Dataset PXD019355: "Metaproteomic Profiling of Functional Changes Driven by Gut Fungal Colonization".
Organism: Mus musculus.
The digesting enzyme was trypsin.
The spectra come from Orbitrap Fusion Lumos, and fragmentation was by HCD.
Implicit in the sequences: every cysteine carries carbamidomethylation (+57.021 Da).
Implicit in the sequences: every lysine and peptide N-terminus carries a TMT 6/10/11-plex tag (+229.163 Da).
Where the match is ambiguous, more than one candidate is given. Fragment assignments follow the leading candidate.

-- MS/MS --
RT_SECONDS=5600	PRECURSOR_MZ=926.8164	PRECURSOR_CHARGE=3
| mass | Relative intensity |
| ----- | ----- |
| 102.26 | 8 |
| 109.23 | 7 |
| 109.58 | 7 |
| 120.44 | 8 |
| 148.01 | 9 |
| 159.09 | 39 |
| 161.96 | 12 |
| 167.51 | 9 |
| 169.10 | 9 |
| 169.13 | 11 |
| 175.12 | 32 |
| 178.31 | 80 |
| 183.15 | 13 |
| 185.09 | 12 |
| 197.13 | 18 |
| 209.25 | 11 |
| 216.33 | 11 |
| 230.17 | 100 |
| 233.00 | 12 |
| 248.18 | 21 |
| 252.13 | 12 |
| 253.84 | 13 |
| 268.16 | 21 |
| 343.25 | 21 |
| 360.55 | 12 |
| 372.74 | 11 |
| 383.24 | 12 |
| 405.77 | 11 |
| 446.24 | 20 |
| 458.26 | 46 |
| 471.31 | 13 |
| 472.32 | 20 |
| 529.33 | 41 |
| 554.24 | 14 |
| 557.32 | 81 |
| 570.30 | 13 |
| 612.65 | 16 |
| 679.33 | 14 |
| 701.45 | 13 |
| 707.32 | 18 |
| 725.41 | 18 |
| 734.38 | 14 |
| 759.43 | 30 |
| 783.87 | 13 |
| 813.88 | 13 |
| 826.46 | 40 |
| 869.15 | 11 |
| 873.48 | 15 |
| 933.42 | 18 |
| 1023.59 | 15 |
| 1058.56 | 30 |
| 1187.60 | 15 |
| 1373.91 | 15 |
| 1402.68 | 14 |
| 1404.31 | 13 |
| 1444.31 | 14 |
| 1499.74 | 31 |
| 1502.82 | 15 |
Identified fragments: y1 +R (175.12), y7 (759.43), y8 +N (873.48), y10 +GQ (1058.56), y11 +E (1187.60), y13 +SQ (1402.68), y14 +P (1499.74), b2 +NN (458.26), b3 +V (557.32), b5 +PA (725.41), b6 +T (826.46), a3 (529.33), int(VPA) (268.16), immonium W (159.09), intact tag (230.17)
Proposed sequence: NNVPATPVAWPSQEGQNPSLSSIR [fairly confident, 90%]
Mods: only the fixed ones
Molecular formula: C118[13C]4H193N34[15N]O39
Theoretical neutral mass: 2777.4299 Da
Species: Mus musculus
Observed mass: 2777.427 Da
Specificity: one end was not made by the enzyme